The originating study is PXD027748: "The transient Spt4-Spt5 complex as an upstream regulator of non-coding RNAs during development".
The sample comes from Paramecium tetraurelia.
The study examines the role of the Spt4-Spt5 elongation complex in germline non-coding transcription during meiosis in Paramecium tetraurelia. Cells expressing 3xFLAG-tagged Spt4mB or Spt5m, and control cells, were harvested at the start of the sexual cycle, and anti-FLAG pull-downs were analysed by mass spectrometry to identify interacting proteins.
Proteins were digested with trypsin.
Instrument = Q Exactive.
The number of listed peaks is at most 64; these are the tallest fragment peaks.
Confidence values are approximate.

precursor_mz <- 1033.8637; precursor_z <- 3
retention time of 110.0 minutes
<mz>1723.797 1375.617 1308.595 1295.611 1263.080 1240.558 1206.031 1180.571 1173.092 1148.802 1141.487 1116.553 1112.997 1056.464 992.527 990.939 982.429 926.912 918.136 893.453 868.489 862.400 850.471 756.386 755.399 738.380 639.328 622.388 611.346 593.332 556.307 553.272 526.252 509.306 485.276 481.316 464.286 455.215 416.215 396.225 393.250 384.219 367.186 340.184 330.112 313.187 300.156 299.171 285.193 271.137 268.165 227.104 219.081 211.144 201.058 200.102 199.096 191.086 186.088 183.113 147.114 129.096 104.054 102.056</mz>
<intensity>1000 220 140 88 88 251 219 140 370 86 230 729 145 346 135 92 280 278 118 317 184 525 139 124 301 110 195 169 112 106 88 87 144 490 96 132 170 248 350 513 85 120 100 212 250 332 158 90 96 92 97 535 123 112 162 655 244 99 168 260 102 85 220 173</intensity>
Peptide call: AQLATGNVLPIGQIPEGTVVCNLEEHPGDK (0.90)
PTMs: none; Elemental formula: C134H219N37O45S; Calculated monoisotopic mass: 3098.5706 Da; Error: -0.4 ppm; Matched intensity: 57%; Bonds covered: 12 of 29; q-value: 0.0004; Neutral mass: 3098.569 Da; Order not fixed by the main ion series: A1-Q2, G6-V8, P10-I14, P15-V19, C21-E25, P27-D29
Assignments:
y_1	147.11
y_4	416.22
y_5	553.27
y_10	1141.49
y_11	1240.56
y_16	1723.80
y_16^2+	862.40
y_21^2+	1116.55
y_22^2+	1173.09
b_2	200.10
b_3	313.19
b_4	384.22
b_5	485.28
b_8	755.40
b_9	868.49
b_8-17	738.38
b_9-18	850.47
a_3	285.19
int GQ	186.09
int LP	211.14
int PE	227.10
int PIG	268.17
int IGQ	299.17
int IPE	340.18
int PIGQ	396.23
int PIGQI	509.31
imm. E	102.06